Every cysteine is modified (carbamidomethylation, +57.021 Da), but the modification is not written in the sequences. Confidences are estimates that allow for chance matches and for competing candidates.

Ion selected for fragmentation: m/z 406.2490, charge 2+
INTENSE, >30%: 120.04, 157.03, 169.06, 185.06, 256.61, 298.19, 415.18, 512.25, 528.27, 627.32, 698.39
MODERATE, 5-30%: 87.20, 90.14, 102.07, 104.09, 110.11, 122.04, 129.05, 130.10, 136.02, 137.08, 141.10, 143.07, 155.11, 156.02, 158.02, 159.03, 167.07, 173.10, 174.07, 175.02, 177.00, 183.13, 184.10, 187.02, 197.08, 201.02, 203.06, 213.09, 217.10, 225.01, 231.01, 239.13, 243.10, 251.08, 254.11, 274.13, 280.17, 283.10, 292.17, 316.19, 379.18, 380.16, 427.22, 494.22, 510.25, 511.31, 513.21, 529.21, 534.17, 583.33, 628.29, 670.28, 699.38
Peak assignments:
ion	m/z
y2 +LR(+10.01)	298.19
y3 +E	427.22
y4 +T	528.27
y5 +V	627.32
y6 +A	698.39
y2-18	280.17
y4-18	510.25
a2	157.03
b2-18 or y1-18	167.07
y1 or b2	185.06
y4 iso1	529.21
y5 iso1	628.29
y6 iso1	699.38
Candidate: LAVTELR(+10.01), probability 0.99
Mods: a heavy SILAC label on R7
Chemical formula: C29[13C]6H64N6[15N]4O11
Species: Homo sapiens
Neutral mass: 810.483 Da
Order not fixed by the main ion series: L6-R7

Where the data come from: The sample was obtained from Homo sapiens. The measurements were made on Orbitrap Fusion. Expect fragment mass errors of up to 0.5 m/z.